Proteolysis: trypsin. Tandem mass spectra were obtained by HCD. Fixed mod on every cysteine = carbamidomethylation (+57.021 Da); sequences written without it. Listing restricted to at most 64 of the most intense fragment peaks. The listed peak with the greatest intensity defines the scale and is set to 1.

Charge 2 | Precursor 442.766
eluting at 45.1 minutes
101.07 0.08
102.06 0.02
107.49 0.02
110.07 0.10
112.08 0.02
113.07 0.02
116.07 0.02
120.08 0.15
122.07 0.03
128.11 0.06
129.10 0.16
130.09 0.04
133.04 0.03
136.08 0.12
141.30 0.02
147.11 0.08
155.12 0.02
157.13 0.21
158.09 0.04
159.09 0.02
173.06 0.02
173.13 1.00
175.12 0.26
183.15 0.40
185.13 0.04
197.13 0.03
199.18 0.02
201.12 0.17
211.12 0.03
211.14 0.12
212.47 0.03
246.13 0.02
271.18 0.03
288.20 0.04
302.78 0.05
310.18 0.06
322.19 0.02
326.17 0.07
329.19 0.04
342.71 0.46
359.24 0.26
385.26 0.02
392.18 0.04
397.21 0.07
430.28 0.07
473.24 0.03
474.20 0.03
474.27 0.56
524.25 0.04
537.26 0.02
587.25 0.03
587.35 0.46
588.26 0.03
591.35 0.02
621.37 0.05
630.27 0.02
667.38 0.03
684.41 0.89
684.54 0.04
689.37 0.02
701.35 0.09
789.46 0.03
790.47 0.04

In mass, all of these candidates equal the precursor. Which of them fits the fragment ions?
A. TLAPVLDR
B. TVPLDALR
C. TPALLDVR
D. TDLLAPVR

It's B: TVPLDALR. Counting the matched b and y ions gives 1 for A, 8 for B, 1 for C and 1 for D.

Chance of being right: 99%
Fragment annotation:
- y1, 175.12
- y2, 288.20
- y3, 359.24
- y4, 474.27
- y5, 587.35
- y6, 684.41
- y6^2, 342.71
- b2, 201.12
- y1-NH3, 158.09
- y2-NH3, 271.18
- y6-NH3, 667.38
- a2, 173.13
- internal AL-CO, 157.13
- internal PL-CO, 183.15
- internal AL, 185.13
- internal VP, 197.13
- internal PL, 211.14
- internal PLD, 326.17
- internal PLDA, 397.21